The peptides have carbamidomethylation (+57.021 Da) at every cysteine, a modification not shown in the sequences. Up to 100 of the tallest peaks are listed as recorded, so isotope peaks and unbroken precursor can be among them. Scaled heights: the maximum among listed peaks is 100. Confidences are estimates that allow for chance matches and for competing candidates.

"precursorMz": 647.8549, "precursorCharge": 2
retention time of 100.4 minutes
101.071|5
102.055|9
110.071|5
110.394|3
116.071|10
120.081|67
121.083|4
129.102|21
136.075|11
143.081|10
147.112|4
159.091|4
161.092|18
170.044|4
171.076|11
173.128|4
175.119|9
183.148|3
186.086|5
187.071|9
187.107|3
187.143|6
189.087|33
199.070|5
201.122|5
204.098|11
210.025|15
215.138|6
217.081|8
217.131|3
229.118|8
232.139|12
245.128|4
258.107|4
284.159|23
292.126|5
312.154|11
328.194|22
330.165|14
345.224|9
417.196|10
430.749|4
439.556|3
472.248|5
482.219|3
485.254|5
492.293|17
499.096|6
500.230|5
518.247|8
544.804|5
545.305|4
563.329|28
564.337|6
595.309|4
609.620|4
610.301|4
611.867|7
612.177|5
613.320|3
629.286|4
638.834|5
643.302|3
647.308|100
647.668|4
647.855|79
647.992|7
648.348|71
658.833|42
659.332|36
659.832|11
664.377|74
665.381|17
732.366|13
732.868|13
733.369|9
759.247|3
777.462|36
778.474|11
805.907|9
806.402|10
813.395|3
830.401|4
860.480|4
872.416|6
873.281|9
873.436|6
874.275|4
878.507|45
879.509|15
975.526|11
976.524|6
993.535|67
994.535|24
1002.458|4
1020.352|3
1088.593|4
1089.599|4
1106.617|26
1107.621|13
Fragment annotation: 175.119 (y1+), 232.139 (y2+), 345.224 (y3+), 492.293 (y4+), 563.329 (y5+), 664.377 (y6+), 777.462 (y7+), 878.507 (y8+), 993.535 (y9+), 1106.617 (y10+), 189.087 (b2+), 417.196 (b4+), 518.247 (b5+), 328.194 (y3-NH3+), 430.749 (y8-H2O++), 975.526 (y9-H2O+), 544.804 (y10-H2O++), 171.076 (b2-H2O+), 284.159 (b3-H2O+), 500.230 (b5-H2O+), 613.320 (b6-H2O+), 161.092 (a2+), 647.855 (precursor++), 187.143 (int(TL-CO)), 199.070 (int(DT-H2O)), 201.122 (int(LD-CO)), 215.138 (int(TL)), 217.081 (int(DT)), 229.118 (int(LD)), 312.154 (int(TLD-H2O)), 330.165 (int(TLD)), 120.081 (F immonium), 121.083 (F immonium 13C), 545.305 (y10-H2O++ 13C), 564.337 (y5+ 13C), 665.381 (y6+ 13C), 879.509 (y8+ 13C), 976.524 (y9-H2O+ 13C), 994.535 (y9+ 13C), 1107.621 (y10+ 13C)
Top hit: STLDTLTAFLGR
Posterior probability: 99%
Formula: C57H95N15O19 | Intensity explained: 56% | Bond coverage: 10 of 11 | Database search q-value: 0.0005 | Observed mass: 1293.695 Da | Cleavage: one end was not made by the enzyme | Residues the ladder does not order: S1-T2

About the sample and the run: Conditions of this sample: material: tempeh; extract: SDS lysate, S-Trap tryptic peptides. The digest was prepared with trypsin. Fragmentation was carried out by HCD, with Orbitrap Exploris 480 as the instrument.